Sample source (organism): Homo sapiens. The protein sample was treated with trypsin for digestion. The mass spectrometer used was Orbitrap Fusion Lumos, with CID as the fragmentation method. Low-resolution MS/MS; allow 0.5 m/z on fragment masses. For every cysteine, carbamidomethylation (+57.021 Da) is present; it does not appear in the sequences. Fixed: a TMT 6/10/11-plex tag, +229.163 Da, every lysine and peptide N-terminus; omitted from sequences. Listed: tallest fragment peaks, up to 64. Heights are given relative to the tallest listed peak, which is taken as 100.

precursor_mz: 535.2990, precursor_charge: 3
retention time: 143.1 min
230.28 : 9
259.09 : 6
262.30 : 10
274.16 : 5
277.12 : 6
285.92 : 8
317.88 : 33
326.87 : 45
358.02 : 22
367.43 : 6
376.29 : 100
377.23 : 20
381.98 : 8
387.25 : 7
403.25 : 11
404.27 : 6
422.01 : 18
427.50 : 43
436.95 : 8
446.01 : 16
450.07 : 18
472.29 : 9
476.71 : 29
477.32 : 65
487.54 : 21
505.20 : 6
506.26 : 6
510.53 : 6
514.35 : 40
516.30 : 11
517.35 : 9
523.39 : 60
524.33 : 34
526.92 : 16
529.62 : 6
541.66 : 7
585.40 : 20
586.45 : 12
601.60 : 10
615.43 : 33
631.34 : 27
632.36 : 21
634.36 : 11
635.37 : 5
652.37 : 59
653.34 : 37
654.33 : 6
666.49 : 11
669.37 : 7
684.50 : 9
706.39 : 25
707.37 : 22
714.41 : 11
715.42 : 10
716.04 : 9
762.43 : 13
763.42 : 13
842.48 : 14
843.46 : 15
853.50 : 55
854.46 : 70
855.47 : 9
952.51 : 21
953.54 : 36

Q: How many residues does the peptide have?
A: It contains 9 residues.

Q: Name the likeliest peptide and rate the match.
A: IAYEFVEM[+15.9949]K - 99%

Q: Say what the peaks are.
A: 262.30 -> y2(2+); 326.87 -> y3(2+); 376.29 -> y1; 377.23 -> y1 isotope; 427.50 -> b5(2+); 450.07 -> y5(2+); 476.71 -> b6(2+); 514.35 -> y6(2+); 523.39 -> y2; 529.62 -> p-18(3+); 631.34 -> y8(2+); 634.36 -> y3-18; 652.37 -> y3; 706.39 -> b4; 853.50 -> b5; 952.51 -> b6

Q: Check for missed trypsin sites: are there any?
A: No site was missed.

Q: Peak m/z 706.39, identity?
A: The peak at m/z 706.39 is assigned to b4, which represents the first 4 residues (IAYE), charge 1+.

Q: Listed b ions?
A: b4, b5 and b6.

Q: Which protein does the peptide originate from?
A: Adenosine deaminase (ADA, P00813), residues 82 to 90.